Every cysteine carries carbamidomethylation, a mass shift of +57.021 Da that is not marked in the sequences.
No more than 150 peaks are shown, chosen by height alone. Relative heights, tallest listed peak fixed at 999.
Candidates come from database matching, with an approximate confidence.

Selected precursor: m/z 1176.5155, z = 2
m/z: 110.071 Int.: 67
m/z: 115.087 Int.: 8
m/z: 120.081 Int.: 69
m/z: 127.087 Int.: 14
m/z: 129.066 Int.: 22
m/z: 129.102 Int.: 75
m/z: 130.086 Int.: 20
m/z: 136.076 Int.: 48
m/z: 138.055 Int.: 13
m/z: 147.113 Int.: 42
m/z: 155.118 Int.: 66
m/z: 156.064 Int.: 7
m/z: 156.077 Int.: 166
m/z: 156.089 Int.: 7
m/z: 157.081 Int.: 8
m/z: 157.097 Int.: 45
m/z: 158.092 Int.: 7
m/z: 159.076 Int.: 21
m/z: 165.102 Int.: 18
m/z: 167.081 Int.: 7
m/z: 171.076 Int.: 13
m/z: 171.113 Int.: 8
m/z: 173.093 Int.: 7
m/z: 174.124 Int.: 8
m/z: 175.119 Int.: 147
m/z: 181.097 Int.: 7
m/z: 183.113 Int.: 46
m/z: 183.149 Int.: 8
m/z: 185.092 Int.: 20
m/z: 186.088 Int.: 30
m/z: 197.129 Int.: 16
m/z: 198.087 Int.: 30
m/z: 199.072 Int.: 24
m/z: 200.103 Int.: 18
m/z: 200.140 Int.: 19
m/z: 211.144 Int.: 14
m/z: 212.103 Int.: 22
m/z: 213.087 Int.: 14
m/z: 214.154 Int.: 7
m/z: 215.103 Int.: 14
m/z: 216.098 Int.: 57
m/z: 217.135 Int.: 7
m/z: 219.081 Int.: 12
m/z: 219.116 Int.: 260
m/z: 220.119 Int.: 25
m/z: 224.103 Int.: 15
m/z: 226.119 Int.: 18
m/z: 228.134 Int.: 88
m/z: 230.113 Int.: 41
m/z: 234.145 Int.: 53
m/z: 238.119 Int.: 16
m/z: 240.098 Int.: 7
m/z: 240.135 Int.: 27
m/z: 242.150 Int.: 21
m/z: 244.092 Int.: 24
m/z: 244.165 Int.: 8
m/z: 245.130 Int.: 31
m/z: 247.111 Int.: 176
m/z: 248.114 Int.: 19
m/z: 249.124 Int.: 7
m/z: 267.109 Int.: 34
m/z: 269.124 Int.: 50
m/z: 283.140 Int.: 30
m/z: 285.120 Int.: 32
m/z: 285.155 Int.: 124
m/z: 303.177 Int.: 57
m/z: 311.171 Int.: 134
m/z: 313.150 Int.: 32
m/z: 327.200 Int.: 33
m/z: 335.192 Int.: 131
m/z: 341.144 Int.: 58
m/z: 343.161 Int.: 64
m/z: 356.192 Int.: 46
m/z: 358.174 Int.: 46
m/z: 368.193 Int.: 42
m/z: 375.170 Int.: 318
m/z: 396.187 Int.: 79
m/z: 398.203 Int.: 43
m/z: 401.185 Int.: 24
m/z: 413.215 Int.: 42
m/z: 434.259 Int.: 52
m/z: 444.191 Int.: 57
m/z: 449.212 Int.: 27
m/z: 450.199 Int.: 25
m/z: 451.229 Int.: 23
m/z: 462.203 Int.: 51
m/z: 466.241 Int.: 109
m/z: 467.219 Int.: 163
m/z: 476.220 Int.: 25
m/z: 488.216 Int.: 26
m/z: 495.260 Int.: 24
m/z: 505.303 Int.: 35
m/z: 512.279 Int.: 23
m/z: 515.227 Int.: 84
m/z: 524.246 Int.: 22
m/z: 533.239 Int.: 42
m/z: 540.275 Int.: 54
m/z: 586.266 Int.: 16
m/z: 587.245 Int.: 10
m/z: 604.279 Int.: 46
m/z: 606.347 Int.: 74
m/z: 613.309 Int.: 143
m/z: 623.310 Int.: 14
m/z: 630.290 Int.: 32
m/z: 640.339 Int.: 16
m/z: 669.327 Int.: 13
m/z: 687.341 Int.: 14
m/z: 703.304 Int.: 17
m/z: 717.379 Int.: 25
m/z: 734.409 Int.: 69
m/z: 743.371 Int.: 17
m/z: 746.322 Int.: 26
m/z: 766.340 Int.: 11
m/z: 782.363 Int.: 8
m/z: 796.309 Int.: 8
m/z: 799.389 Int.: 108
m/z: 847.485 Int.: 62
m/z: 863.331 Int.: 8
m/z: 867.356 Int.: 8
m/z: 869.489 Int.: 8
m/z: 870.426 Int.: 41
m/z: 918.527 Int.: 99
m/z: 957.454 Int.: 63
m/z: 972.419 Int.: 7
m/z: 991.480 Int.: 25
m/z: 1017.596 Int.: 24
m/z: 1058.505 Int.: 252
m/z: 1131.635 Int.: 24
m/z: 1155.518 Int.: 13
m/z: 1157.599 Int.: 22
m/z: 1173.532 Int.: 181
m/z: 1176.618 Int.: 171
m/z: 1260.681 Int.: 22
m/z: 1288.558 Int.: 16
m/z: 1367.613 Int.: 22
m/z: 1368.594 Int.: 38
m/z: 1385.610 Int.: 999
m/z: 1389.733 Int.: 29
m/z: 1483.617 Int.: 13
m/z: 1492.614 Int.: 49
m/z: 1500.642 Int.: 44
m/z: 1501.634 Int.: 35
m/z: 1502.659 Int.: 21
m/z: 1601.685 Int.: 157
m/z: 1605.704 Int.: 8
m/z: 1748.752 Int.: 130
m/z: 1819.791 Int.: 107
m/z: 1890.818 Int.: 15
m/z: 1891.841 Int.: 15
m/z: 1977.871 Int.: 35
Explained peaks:
1385.610,y11
375.170,b3
219.116,a2
1058.505,y8
1173.532,y9
247.111,b2
1601.685,y13
175.119,y1
613.309,y4
311.171,b3-CH4SO
1748.752,y14
466.241,y3
799.389,y5
1819.791,y15
228.134,internal-VQ
515.227,b5-H2O
120.081,immonium F
957.454,y7
216.098,internal-QS
444.191,b4-H2O
303.177,y2
540.275,b6-CH4SO
462.203,b4
136.076,immonium Y
358.174,internal-QSAA
183.113,b2-CH4SO
604.279,b6
1500.642,y12
398.203,b4-CH4SO
533.239,b5
870.426,y6
230.113,internal-SAA
1368.594,y11-NH3
1501.634,y12 M+1
1977.871,y17
198.087,internal-QS-H2O
449.212,y3-NH3
220.119,a2 M+1
1367.613,y11-H2O
212.103,internal-SAA-H2O
159.076,internal-SA
185.092,internal-DP-CO
248.114,b2 M+1
200.140,internal-VQ-CO
586.266,b6-H2O
1288.558,y10
1890.818,y16
213.087,internal-DP
687.341,b7-CH4SO
1483.617,y12-NH3
1155.518,y9-H2O
587.245,b6-NH3
782.363,y5-NH3
249.124,internal-FT
158.092,y1-NH3
Candidate sequences: {"M[Oxidation]VQSAAFTDPDDTSAWFYQR": "confident"}
Calculated mass: 2351.0165 Da
Order taken from the database: M1-V2

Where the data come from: Organisms in this study: Spodoptera frugiperda and Trichoplusia ni. Sample details: strain: Sf21; material: cells; extract: tryptic peptides, high pH reversed-phase prefractionated; method: MaxQuant Andromeda peak list, HCD FTMS. The digestion used trypsin. The peak lists were processed by MaxQuant, which moves fragments of known charge to their 1+ m/z.